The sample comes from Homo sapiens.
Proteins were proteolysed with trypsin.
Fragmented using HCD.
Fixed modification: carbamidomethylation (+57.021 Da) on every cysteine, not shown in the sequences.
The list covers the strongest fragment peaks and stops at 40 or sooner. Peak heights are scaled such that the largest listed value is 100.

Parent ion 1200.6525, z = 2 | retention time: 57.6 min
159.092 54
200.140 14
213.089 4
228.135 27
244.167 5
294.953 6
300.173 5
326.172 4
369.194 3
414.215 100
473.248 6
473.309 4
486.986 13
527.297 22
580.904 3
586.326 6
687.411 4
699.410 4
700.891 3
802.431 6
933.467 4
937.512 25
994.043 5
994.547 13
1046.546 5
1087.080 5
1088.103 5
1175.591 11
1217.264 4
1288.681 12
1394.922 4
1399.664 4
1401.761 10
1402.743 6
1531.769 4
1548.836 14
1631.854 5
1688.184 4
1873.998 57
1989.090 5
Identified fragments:
244.167: y2 +PK
473.309: y4 +KT
687.411: y6 +VD
802.431: y7 +D
933.467: y8 +M
1046.546: y9 +L
1175.591: y10 +E
1288.681: y11 +I
1401.761: y12 +I
1548.836: y13 +F
1873.998: y16 +PDI
937.512: y16 2+
994.043: y17 2+ +L
1087.080: y18 2+ +W
228.135: b2 +NL
414.215: b3 +W
527.297: b4 +L
200.140: a2
213.089: PD internal
300.173: LW internal
326.172: LPD internal
586.326: PDIFI internal
699.410: PDIFII internal
159.092: imm. W
Interpretation: NLWLPDIFIIELMDVDKTPK
Assignment confidence: 99%
Competing matches: nothing close
PTMs: none
Mass error: +3.9 ppm
Order taken from the database: N1-L2, P5-I7, V15-D16, K17-T18, P19-K20